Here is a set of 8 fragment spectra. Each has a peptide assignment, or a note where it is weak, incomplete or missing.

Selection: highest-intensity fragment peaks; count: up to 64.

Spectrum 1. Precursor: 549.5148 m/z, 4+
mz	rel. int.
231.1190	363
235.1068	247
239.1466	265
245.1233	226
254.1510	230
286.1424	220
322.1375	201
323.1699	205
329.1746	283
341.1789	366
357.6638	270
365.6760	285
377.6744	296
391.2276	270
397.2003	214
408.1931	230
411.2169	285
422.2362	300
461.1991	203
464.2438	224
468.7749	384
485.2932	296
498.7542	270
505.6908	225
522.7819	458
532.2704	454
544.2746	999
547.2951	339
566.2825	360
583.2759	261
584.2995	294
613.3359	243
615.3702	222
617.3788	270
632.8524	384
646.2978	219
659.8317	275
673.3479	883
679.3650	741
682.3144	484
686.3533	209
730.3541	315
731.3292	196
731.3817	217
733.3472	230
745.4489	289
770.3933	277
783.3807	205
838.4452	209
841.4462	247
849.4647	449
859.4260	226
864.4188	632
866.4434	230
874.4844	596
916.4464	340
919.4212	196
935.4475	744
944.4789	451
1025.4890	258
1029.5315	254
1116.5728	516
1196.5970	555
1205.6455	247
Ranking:
#1 KHYLMWGLSSDFWGEKPN, probability 90%
Intensity explained: 24%
Protein's organism: Homo sapiens
Identified fragments:
544.27	y5
730.35	y6
365.68	y6^2
673.35	b5
859.43	b6
916.45	b7
1029.53	b8
1116.57	b9
733.35	b12^2
919.42	b15^2
341.18	y3-NH3
411.22	b3-H2O
408.19	YLM internal

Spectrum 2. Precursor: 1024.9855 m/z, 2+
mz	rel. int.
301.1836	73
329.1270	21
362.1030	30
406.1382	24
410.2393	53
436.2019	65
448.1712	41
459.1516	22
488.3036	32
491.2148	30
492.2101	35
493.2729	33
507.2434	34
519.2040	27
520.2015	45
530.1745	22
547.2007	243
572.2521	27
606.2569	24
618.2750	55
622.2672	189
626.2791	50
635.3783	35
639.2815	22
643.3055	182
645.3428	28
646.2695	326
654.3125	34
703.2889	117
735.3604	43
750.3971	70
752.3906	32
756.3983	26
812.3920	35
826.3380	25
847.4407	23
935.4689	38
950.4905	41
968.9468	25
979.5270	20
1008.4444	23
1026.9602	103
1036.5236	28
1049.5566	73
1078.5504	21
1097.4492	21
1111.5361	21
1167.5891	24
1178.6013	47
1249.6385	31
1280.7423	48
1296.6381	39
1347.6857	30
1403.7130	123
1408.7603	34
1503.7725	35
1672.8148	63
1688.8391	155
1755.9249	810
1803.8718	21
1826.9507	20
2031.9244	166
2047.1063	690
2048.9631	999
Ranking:
#1 C[Cysteinyl]APGVVGPAEADIDFDIIK, probability 90%
Intensity explained: 52%
Protein's organism: Homo sapiens
Identified fragments:
488.30	y4
635.38	y5
750.40	y6
1049.56	y9
1178.60	y10
1249.64	y11
1403.71	y13
1755.92	y17
1826.95	y18
547.20	b5
646.27	b6
703.29	b7
519.20	a5
618.28	a6
2048.96	p
410.24	PGVVG internal
491.21	DIDF internal

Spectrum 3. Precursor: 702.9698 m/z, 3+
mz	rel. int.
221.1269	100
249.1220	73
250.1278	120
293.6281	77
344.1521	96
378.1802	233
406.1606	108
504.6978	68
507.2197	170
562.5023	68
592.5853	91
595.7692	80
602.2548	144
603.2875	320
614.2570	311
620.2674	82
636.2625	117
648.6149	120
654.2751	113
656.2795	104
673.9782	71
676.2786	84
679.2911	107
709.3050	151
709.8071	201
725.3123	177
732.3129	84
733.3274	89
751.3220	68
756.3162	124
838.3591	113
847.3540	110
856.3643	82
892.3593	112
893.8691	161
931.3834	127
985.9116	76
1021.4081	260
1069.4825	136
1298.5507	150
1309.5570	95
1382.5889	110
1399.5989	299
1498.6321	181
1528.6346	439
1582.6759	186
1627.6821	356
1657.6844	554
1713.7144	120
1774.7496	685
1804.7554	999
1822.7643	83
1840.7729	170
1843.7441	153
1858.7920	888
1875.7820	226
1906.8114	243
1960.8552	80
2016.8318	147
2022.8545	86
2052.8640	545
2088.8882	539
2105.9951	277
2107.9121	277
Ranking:
#1 FTFEEAAK[Hex]EC[Carbamidomethyl]ENQDAR, probability 90%
Intensity explained: 34%
Protein's organism: Homo sapiens
Identified fragments:
603.29	y5
732.31	y6
892.36	y7
1021.41	y8
656.28	y9^2
1382.59	y10
1582.68	y12
856.36	y13^2
1858.79	y14
620.27	y14^3
249.12	b2
654.28	b5
725.31	b6
931.38	b14^2
344.15	y3-NH3
293.63	y5-NH3^2
847.35	y13-H2O^2
1840.77	y14-H2O
378.18	b3-H2O
507.22	b4-H2O
636.26	b5-H2O
1069.48	b8-NH3
679.29	b10-H2O^2
1843.74	b14-H2O
221.13	a2
406.16	FEE internal

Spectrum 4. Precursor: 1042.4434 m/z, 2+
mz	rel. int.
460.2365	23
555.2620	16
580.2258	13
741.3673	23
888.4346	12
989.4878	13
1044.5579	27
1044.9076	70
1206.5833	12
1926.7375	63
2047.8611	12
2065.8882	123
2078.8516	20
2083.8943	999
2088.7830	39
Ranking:
#1 EEEGYGESDVTFSVN[Deamidated]QHR, probability 40%
#2 EEEGYGESDVTFSVNQ[Deamidated]HR, probability 15%
These differ only in where the modification sits.
Identified fragments, assuming the first:
555.26	y4
741.37	y6
888.43	y7
989.49	y8
2083.89	p

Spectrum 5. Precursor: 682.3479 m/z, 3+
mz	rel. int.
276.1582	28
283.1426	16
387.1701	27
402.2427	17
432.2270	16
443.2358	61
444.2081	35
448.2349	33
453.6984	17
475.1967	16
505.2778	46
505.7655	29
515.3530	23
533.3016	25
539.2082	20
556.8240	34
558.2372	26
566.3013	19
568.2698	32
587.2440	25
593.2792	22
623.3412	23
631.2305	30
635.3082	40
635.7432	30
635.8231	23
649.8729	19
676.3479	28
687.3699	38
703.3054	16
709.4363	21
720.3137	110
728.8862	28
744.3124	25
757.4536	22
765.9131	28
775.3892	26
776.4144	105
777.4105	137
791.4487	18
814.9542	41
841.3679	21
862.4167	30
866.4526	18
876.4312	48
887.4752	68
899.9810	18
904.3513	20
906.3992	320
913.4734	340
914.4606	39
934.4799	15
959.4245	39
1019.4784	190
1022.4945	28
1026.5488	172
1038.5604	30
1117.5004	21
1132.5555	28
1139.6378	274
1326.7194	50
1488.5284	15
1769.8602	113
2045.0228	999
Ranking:
#1 FRPFLDHLIWEAEDTR, probability 90%
Intensity explained: 67%
Protein's organism: Homo sapiens
Identified fragments:
720.31	y6
906.40	y7
453.70	y7^2
1019.48	y8
1132.56	y9
635.31	y10^2
776.41	b6
913.47	b7
1026.55	b8
1139.64	b9
1769.86	b14
862.42	y14-H2O^2
448.23	b7-H2O^2
876.43	b14-H2O^2
676.35	p-H2O^3
2045.02	p

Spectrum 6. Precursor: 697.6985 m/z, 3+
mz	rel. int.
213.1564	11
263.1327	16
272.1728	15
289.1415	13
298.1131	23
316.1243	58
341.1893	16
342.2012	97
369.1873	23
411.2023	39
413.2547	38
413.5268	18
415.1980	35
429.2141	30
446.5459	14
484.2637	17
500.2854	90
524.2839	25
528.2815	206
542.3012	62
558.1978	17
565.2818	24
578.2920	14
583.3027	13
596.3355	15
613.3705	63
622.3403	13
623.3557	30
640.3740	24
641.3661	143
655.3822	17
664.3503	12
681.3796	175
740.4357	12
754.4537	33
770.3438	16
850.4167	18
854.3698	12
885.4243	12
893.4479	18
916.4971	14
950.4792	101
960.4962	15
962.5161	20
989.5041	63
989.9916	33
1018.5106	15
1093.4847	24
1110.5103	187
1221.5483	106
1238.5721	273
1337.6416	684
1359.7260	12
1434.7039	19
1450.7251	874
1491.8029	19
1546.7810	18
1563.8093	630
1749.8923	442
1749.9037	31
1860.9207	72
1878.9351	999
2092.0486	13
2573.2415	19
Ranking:
#1 LVEWIIVQC[Carbamidomethyl]GPDVGRPD[Dehydrated]R, probability 85%
Intensity explained: 90%
Protein's organism: Homo sapiens
Identified fragments:
369.19	y3
681.38	y6
341.19	y6^2
893.45	y8
950.48	y9
1110.51	y10
1238.57	y11
1337.64	y12
1450.73	y13
1563.81	y14
1749.89	y15
1878.94	y16
989.50	y17^2
213.16	b2
342.20	b3
528.28	b4
641.37	b5
754.45	b6
565.28	y5-NH3
664.35	y6-NH3
1093.48	y10-NH3
1221.55	y11-NH3
1546.78	y14-NH3
1860.92	y16-H2O
623.36	b5-H2O
500.29	a4
613.37	a5
411.20	EWI-H2O internal
413.25	WII internal
415.20	VEW internal
429.21	EWI internal
542.30	EWII internal

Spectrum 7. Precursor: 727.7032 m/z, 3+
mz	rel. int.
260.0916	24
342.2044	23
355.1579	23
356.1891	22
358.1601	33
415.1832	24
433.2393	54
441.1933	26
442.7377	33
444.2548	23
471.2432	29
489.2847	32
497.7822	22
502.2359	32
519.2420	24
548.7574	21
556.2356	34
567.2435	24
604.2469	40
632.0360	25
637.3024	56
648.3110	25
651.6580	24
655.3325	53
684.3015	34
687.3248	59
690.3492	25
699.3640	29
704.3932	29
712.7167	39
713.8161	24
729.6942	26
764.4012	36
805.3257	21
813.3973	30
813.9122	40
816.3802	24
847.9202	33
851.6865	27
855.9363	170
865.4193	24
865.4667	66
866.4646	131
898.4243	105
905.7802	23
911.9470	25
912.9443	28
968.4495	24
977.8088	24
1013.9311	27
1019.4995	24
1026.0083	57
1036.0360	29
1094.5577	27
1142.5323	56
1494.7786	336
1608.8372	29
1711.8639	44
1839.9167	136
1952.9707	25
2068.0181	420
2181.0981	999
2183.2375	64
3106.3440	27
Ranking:
#1 IN[Deamidated]LESEPQEFKPIGTAHNR, probability 85%
Intensity explained: 62%
Identified fragments:
655.33	y6
865.47	y8
433.24	y8^2
699.36	y12^2
1494.78	y13
855.94	y15^2
1839.92	y16
1952.97	y17
2068.02	y18
342.20	b3
471.24	b4
687.32	b6
911.95	y16-NH3^2
1026.01	y18-NH3^2
2181.10	p
358.16	N[Deamidated]LE internal
502.24	PQEF internal

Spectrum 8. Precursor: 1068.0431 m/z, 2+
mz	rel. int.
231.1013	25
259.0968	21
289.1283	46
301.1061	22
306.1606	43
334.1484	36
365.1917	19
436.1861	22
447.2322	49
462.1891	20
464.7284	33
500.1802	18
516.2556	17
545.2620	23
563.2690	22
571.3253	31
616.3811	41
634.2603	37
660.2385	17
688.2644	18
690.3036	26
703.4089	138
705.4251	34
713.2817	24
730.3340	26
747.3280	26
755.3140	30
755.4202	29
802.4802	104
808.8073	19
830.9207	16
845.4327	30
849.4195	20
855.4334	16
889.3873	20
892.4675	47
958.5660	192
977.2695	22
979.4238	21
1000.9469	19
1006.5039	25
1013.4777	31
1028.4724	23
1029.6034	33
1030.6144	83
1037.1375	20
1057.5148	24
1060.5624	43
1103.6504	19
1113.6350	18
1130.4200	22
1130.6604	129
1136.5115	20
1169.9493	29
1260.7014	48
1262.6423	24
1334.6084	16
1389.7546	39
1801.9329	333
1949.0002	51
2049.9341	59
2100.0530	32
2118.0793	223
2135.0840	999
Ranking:
#1 WFLN[Deamidated]GQEETAGVVSTNLIR, probability 95%
Intensity explained: 58%
Protein's organism: Homo sapiens
Identified fragments:
616.38	y5
703.41	y6
802.48	y7
958.57	y9
1029.60	y10
1130.66	y11
1801.93	y17
1949.00	y18
447.23	b3
1113.64	y11-NH3
892.47	y17-H2O^2
306.16	a2
2135.08	p

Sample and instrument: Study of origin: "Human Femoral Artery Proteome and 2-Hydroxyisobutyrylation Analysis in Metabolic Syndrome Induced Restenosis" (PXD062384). The sample under study is from Homo sapiens. Proteolysis: trypsin. These spectra were measured on timsTOF Pro. Processing: isotope clusters collapsed and converted to charge 1; other peaks left as measured.